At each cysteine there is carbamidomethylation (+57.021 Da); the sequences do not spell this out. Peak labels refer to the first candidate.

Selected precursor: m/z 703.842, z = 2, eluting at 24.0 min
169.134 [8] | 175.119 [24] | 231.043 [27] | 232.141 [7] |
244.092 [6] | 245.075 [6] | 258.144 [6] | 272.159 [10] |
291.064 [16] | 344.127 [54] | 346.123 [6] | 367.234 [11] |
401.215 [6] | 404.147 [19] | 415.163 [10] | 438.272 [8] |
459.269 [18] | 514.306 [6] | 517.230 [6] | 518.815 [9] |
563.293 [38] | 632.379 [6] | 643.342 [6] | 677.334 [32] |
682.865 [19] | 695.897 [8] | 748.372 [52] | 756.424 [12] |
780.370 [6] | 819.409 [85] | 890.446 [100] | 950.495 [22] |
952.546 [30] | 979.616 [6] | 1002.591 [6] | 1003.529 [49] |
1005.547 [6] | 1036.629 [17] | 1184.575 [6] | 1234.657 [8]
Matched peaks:
175.119: y1
232.141: y2
563.293: y5
677.334: y6
748.372: y7
819.409: y8
890.446: y9
1003.529: y10
Proposed sequence: (+43.01)-CSILAAANPAYGR [90%]
Formula: C59H95N19O19S; Calculated monoisotopic mass: 1405.6772 Da; Share of listed intensity explained: 50%; Backbone bonds with an ion: 8 of 12; Protein's organism: Homo sapiens; Measured neutral mass: 1405.669 Da

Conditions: Sample from Homo sapiens. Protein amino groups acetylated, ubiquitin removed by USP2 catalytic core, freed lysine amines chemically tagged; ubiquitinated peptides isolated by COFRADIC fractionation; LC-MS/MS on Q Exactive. Sample conditions: run type: fraction series; strain: Jurkat; material: cell lysate; extract: ubiquitinated peptides (COFRADIC enrichment); method: Q Exactive. The sample was digested using trypsin. Fragmentation mode: HCD.